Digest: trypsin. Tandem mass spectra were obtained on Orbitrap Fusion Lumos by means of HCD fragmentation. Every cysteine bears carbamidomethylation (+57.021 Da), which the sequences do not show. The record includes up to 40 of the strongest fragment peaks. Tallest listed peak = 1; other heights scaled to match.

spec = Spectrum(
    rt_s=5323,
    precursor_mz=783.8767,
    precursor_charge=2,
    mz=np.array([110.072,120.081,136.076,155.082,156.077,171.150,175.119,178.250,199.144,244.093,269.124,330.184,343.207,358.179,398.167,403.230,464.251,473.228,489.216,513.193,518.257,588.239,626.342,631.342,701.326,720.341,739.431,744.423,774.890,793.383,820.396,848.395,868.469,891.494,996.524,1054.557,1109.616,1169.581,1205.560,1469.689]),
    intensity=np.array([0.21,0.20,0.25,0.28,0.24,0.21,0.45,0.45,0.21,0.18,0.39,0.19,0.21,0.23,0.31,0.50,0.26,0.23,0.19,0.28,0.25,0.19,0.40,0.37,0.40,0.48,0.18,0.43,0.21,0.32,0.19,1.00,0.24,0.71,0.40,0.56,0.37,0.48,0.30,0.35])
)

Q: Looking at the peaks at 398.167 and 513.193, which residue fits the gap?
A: The interval measures 115.026 and matches aspartate (D), residue mass 115.027.

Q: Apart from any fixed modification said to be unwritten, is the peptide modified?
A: No, none to report.

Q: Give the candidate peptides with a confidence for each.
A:
- PGNEDYFILDVER	0.99

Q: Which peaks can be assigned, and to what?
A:
120.081  imm F
136.076  imm Y
155.082  b2
175.119  y1
244.093  int(NE)
269.124  b3
398.167  b4
403.230  y3
513.193  b5
518.257  y4
631.342  y5
744.423  y6
891.494  y7
1054.557  y8
1169.581  y9
1469.689  y12

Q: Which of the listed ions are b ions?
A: b2, b3, b4 and b5.